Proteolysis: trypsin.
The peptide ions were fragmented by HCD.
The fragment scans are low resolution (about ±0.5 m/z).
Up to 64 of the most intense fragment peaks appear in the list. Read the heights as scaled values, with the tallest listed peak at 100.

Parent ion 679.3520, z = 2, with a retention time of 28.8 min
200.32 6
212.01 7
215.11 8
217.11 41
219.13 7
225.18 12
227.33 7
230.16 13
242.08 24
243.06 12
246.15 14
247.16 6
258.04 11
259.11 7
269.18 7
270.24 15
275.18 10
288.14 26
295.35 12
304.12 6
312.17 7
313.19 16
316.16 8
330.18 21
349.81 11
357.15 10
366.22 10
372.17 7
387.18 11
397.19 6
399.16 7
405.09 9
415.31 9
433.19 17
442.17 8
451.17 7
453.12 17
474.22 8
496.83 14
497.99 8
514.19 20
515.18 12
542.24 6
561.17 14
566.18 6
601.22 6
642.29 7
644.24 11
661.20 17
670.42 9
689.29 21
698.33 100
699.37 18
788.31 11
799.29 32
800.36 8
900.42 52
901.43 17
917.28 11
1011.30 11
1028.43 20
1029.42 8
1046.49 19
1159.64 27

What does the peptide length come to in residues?
12 residues in total.

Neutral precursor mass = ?
Neutral mass = 2 × (m/z − 1.00728) = 1356.689 Da.

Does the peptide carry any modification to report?
No reportable modification.

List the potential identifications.
* SELQTTPSPEIR (confident, 99%)

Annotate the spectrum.
217.11,b2
288.14,y2
312.17,b3-H2O
330.18,b3
349.81,y6^2+
399.16,y3-H2O
451.17,y8^2+
514.19,y4
542.24,b5-NH3
601.22,y5
642.29,b6-H2O
670.42,precursor-H2O^2+
698.33,y6
699.37,y6 isotope
799.29,y7
800.36,y7 isotope
900.42,y8
901.43,y8 isotope
1028.43,y9
1029.42,y9 isotope

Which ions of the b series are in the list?
b2 and b3.

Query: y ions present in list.
y2, y4, y5, y6, y7, y8 and y9.

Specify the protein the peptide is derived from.
Oligopeptide transport system permease protein AppC (appC, P42063), residues 2 to 13.

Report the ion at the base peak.
m/z 698.33: y6, the last 6 residues (PSPEIR), charge 1+.